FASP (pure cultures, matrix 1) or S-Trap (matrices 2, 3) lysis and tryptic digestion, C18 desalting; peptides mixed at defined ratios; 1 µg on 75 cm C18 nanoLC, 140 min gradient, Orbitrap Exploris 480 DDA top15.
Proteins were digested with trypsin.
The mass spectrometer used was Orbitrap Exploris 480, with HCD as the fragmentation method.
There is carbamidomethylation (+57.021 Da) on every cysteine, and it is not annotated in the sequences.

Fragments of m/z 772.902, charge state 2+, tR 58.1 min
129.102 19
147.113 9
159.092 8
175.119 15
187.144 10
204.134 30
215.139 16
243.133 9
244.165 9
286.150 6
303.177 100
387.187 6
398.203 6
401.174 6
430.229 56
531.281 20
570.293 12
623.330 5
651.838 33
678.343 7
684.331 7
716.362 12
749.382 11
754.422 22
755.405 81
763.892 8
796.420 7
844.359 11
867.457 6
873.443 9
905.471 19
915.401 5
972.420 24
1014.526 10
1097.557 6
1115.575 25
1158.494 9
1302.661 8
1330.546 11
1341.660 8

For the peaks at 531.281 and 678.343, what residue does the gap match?
With a residue mass of 147.068, phenylalanine (F) matches the gap of 147.062.

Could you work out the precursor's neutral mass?
Applying (m/z − 1.00728) × 2 yields 1543.789 Da.

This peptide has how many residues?
15 residues in total.

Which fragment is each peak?
147.113: y1
204.134: y2
430.229: y4
531.281: y5
678.343: y6
749.382: y7
905.471: y9
623.330: y12++
1302.661: y13
651.838: y13++
716.362: y14++
243.133: b2
796.420: b8
867.457: b9
1014.526: b10
1115.575: b11
1341.660: b13
129.102: y1-H2O
1097.557: b11-H2O
215.139: a2
763.892: precursor-H2O++
398.203: int GPDK

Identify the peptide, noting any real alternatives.
IEGPDKGVAFTPEGK
Match probability: 99%
Lower-ranked matches: none
Likely interfering peptide: ITGDWGACNPDNPK [z=2] - y2 244.165, b4 387.187, y6 684.331, y7 844.359, y8 915.401, y9 972.420, y10 1158.494, y12 1330.546